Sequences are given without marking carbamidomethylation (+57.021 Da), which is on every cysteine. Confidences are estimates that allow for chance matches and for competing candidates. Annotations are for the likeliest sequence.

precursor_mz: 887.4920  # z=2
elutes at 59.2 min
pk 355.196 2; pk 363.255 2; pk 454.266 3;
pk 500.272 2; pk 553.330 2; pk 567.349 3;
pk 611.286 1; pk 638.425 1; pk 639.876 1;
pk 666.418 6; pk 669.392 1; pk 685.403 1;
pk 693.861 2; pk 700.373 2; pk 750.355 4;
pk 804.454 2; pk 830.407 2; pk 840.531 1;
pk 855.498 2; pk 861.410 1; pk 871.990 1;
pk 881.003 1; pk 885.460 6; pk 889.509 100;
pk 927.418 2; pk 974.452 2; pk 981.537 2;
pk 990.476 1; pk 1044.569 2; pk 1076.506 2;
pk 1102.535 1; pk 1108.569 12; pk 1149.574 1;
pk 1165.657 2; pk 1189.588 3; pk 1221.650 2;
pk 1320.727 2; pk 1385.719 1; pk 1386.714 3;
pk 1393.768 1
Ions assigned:
1108.569: y10
1221.650: y11
1320.727: y12
355.196: b4
454.266: b5
553.330: b6
666.418: b7
1044.569: y10-CH4SO
638.425: a7
855.498: p-CH4SO²⁺
Peptide candidates:
1. VPTGVVIPFGSM(+15.99)ELALK (90%)
Matched intensity: 19%
Backbone bonds with an ion: 4 of 16
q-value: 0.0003
Precursor neutral mass: 1772.969 Da
Residues whose order the peaks leave open: V1-G4, P8-K17

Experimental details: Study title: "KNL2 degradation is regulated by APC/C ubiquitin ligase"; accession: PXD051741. Taxon: Arabidopsis thaliana. Recorded for this sample: extract: IgG bead affinity purification, in-gel tryptic digest. The proteins were cleaved with trypsin. Acquisition instrument: maXis.